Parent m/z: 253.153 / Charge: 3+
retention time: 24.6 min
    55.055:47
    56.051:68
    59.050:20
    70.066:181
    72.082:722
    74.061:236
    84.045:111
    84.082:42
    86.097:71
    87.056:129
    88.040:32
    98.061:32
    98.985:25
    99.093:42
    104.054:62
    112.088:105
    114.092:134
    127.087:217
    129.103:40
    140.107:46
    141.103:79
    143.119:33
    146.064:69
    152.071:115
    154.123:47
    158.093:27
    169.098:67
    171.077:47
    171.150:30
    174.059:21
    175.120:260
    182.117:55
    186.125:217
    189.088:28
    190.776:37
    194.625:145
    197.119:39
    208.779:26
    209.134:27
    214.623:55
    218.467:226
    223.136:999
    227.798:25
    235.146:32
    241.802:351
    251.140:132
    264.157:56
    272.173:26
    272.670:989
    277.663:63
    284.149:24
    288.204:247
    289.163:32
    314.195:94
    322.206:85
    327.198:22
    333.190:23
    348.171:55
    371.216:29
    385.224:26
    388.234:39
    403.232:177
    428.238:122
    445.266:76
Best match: NVVGGRR (firm, 99%)
Mods: none; Chemical formula: C30H56N14O9; Theoretical neutral mass: 756.4355 Da; Cleavages seen: 5 of 6; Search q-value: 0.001; Source protein: 14-3-3 protein theta (YWHAQ, P27348); Residues: 50-56; Protein's organism: Homo sapiens; Observed mass: 756.437 Da
Interpreted peaks: y4 2+ = 223.14, y5 2+ = 272.67, Imm-V = 72.08, y1 = 175.12, a2 = 186.13, y3 2+ = 194.63, a1 = 87.06, y4-NH3 = 428.24, Imm-R-NH3 = 112.09, y2-NH3 = 314.20, y6 2+ = 322.21, y4 = 445.27, y5-NH3 2+ = 264.16, y4-NH3 2+ = 214.62, y5 3+ = 182.12, y3-NH3 = 371.22, y1-NH3 = 158.09

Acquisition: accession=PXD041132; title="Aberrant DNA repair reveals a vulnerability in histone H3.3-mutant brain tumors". The sample is from Homo sapiens. Protein cleavage by trypsin. How were the spectra acquired? On Q Exactive HF, using HCD.